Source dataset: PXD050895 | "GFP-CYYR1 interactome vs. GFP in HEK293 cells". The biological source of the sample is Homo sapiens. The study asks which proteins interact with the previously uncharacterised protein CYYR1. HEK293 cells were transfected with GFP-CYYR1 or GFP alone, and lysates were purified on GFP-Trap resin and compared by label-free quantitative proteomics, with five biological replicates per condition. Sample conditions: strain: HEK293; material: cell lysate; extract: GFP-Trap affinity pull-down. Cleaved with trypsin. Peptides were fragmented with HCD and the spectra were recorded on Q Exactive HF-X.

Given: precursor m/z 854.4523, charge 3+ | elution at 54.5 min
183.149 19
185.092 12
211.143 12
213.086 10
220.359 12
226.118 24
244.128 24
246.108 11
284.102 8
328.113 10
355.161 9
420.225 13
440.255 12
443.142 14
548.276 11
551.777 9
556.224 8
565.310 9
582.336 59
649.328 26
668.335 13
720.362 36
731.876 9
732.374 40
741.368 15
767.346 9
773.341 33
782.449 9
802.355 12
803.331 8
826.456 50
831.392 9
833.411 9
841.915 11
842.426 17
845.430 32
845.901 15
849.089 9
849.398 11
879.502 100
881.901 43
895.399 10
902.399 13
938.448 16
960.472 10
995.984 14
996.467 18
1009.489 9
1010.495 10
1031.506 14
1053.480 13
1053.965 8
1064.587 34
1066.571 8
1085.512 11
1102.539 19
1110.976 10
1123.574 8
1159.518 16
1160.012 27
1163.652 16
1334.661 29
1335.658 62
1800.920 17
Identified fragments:
- y6, 582.336
- y8, 782.449
- y9, 879.502
- y9++, 440.255
- y11, 1064.587
- y12, 1163.652
- b8, 803.331
- b9, 902.399
- y6-NH3, 565.310
- b17-NH3++, 833.411
Hits:
#1 SSSGEAFHVGKTPIVGQPSIPGGPVR (confidence 0.90)
Modifications: none | Theoretical neutral mass: 2560.3398 Da | Precursor mass error: -1.8 ppm | Species: Bos taurus | Termini: one end was not made by the enzyme | Order not shown by the fragments: S1-H8, G10-I14, G16-Q17, S19-I20, P21-R26